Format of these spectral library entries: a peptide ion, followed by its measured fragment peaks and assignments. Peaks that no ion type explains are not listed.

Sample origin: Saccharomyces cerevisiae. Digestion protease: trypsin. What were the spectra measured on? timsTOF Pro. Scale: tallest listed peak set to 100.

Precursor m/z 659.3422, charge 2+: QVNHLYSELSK
1317.674,100 <parent>
650.332,37 <parent-H2O++>
1090.555,6 <y9>
726.365,4 <y6>
234.145,3 <y2>
595.308,3 <y10++>
839.449,3 <y7>
592.314,2 <b5>
479.237,2 <b4>
563.299,2 <y5>
738.351,2 <b6-NH3>
954.423,2 <b8-NH3>
971.463,2 <b8>
1066.519,1 <b9-H2O>
488.756,1 <y8++>
842.404,1 <b7>
462.211,1 <b4-NH3>
324.168,1 <b3-H2O>
Posterior probability: 99%

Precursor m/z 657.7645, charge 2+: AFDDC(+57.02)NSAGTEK
1314.523,100 <parent>
434.225,34 <y4>
449.165,29 <b4>
622.246,22 <y11++>
706.339,19 <y7>
592.289,18 <y6>
981.392,17 <y9>
505.261,16 <y5>
378.126,14 <FDD internal>
867.368,13 <y8 13C>
866.370,13 <y8>
1096.426,12 <y10>
416.211,11 <y4-H2O>
276.151,9 <y2>
334.137,7 <b3>
Posterior probability: 99%